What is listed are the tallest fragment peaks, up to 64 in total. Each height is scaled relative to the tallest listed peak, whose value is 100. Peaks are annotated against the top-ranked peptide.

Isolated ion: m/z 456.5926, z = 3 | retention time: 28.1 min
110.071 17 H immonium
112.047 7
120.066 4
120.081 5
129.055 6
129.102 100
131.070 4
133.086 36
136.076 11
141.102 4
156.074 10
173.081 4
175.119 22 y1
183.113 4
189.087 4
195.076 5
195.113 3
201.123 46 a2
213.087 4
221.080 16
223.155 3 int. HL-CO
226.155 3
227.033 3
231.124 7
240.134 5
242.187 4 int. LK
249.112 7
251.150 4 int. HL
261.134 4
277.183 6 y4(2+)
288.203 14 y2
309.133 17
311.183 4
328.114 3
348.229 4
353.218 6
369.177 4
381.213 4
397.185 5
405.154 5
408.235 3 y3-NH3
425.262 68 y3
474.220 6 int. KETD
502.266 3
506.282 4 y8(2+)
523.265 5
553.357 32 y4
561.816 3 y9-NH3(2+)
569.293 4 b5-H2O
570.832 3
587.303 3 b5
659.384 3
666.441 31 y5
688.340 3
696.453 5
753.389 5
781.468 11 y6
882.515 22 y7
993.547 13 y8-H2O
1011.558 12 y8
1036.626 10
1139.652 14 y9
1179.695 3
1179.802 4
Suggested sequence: DLKETDIKHLR (confident, 99%)
Formula: C59H102N18O19; Calculated mass: 1366.7569 Da; Backbone bonds with an ion: 9 of 10; Protein: Mitogen-activated protein kinase kinase kinase 12 (MAP3K12, Q12852); Location: 156-166; Species: Homo sapiens; Precursor neutral mass: 1366.756 Da; Order not fixed by the main ion series: D1-L2

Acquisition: Source species: Homo sapiens. Recorded for this sample: material: lung tumor tissue; clinical group: non-small cell lung carcinoma; extract: MHC class I immunoprecipitation (W6/32), eluted peptides. These are peptides measured without any protease digest. Instrument used: orbitrap.